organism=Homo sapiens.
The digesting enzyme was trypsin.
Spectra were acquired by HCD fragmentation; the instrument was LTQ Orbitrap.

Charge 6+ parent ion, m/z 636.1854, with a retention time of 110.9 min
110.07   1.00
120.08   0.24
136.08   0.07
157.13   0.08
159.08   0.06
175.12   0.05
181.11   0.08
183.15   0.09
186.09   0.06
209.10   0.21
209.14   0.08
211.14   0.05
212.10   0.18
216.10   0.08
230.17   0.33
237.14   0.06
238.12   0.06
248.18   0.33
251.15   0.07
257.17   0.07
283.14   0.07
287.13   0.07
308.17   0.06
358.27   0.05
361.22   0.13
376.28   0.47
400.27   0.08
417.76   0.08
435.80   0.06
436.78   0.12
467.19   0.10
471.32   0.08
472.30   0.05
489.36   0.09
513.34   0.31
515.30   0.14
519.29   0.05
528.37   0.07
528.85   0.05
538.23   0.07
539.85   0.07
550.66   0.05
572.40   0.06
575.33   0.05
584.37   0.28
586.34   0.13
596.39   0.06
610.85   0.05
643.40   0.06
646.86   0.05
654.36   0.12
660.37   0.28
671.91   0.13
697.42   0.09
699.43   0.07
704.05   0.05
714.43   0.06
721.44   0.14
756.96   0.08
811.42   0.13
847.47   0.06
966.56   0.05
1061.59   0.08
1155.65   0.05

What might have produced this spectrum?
{"(tmt)-K(tmt)VADALTNAVAHVDDMPNALSALSDLHAHK(tmt)": "98%"}

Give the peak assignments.
110.07,imm(H)
159.08,internal SA
181.11,internal AH-CO
186.09,internal NA
209.10,internal AH
209.14,internal HV-CO
212.10,internal PN
216.10,internal TN
230.17,intact tag
237.14,internal HV
251.15,internal LH
257.17,y2++
283.14,internal PNA
287.13,internal TNA
308.17,internal VAH
358.27,y1-H2O
361.22,y4++
376.28,y1
417.76,y5++
436.78,b4++
467.19,internal HVDD
472.30,b5++
513.34,y2
528.85,b6++
550.66,b12+++
575.33,y8++
584.37,y3
610.85,y9++
654.36,y10++
660.37,b15+++
671.91,b9++
704.05,b16+++
721.44,y4
756.96,b11++

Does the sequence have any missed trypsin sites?
Missed after K1; count 1.

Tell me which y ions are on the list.
y1, y2, y3, y4, y5, y8, y9 and y10.

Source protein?
Hemoglobin subunit alpha (HBA1, P69905), residues 62 to 91.